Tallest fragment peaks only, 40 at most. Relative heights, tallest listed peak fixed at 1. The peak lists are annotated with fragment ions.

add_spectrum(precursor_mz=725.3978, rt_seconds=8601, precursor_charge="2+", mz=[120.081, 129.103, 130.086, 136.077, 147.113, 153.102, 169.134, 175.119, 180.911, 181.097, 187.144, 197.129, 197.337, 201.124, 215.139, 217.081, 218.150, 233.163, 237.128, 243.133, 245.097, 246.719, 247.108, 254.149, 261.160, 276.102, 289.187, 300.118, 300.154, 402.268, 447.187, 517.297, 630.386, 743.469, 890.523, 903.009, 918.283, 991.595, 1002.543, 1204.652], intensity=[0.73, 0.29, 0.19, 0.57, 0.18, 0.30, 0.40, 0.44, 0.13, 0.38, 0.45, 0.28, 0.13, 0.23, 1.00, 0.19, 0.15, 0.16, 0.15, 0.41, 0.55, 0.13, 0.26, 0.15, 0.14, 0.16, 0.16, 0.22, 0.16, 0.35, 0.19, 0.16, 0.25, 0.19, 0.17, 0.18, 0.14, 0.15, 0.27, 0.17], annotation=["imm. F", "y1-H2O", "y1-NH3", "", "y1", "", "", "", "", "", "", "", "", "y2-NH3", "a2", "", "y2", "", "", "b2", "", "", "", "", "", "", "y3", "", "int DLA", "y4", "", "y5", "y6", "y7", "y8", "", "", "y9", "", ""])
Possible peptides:
  LESETFILDLAAK | confident
PTMs: none | Calculated monoisotopic mass: 1448.7763 Da | Precursor mass error: +3.3 ppm | Share of listed intensity explained: 44% | Protein's organism: Proteus mirabilis | Order not fixed by the main ion series: L1-E2, S3-E4

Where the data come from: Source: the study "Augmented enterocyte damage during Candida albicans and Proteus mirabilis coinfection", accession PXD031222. The study's record names Candida albicans and Proteus mirabilis HI4320. Recorded for this sample: strain: HI4320; medium: KBM cell culture medium; treatment: none (unconditioned medium); time: 5 h. Proteins were proteolysed with trypsin. The data come from Q Exactive HF.